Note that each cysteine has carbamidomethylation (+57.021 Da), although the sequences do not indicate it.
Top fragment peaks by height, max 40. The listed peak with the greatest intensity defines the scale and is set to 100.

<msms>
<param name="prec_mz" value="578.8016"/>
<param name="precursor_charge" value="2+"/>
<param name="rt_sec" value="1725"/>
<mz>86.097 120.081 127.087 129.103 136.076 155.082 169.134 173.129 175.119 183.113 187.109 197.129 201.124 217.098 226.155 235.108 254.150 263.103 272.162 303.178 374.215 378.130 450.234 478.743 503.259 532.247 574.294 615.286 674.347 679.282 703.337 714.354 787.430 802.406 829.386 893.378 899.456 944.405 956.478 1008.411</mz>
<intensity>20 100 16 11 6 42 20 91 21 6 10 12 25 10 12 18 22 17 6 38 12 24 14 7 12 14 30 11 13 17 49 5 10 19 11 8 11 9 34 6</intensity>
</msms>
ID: SLGPVEAEAQR
Match confidence: firm
Chemical formula: C48H81N15O18
Theoretical neutral mass: 1155.5884 Da
Bonds covered: 9 of 10
Protein match: Iron-sulfur cluster carrier protein (Pden_0581, A1AZJ9)
Taxon: Paracoccus denitrificans
Measured neutral mass: 1155.589 Da
Stretches of unproven order: S1-L2
What each peak is: 175.119 = y1; 303.178 = y2; 374.215 = y3; 503.259 = y4; 574.294 = y5; 703.337 = y6; 802.406 = y7; 899.456 = y8; 450.234 = y8^2; 956.478 = y9; 478.743 = y9^2; 201.124 = b2; 183.113 = b2-H2O; 173.129 = a2; 127.087 = internal-GP-CO; 155.082 = internal-GP; 169.134 = internal-PV-CO; 197.129 = internal-PV; 254.150 = internal-GPV; 86.097 = imm(L/I)
Apparently also in the isolation window: FDDVM[+15.9949]NDQR [z=2] - 263.103 = b2; 378.130 = b3; 532.247 = y4; 679.282 = y5; 893.378 = y7; 1008.411 = y8

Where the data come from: Biological source: Paracoccus denitrificans PD1222. Sample conditions: strain: PD1222; material: cells; time: mid-exponential phase; extract: SDS lysate, tryptic peptides (SP3). Enzyme: trypsin. Instrument | Q Exactive.